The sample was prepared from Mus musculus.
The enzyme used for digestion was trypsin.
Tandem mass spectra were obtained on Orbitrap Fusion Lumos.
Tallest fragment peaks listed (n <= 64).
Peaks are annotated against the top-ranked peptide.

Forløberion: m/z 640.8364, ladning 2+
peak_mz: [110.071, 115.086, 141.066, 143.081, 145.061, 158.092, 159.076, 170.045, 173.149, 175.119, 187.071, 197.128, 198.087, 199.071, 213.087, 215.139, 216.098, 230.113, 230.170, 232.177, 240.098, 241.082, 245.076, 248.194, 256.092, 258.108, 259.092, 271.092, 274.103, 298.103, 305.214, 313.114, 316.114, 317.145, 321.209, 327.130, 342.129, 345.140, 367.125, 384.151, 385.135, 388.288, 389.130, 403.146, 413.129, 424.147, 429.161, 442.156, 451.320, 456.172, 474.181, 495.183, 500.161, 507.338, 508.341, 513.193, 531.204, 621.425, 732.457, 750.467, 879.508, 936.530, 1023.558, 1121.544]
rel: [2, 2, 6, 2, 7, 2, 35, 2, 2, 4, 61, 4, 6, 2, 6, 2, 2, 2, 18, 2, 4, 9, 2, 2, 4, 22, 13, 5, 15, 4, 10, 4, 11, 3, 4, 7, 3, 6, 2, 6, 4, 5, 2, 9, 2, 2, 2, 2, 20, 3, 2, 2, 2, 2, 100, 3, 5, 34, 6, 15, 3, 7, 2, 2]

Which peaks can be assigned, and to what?
451.320 is y1 +K(tmtpro), 508.341 is y2 +G, 621.425 is y3 +I, 750.467 is y4 +E, 879.508 is y5 +E, 936.530 is y6 +G, 1023.558 is y7 +S, 187.071 is b2 +DA, 258.108 is b3 +A, 345.140 is b4 +S, 531.204 is b6 +GE, 732.457 is y4-H2O, 240.098 is b3-H2O, 327.130 is b4-H2O, 384.151 is b5-H2O, 513.193 is b6-H2O, 159.076 is a2, 230.113 is a3, 317.145 is a4, 115.086 is AA-CO internal, 143.081 is AA internal, 145.061 is SG internal, 198.087 is ASG-H2O internal, 216.098 is ASG internal, 241.082 is EE-H2O internal, 256.092 is SGE-H2O internal, 259.092 is EE internal, 274.103 is SGE internal, 298.103 is GEE-H2O internal, 316.114 is GEE internal, 403.146 is SGEE internal, 305.214 is cleaved tag

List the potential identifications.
{"DAASGEEIGK(tmtpro)": 0.99}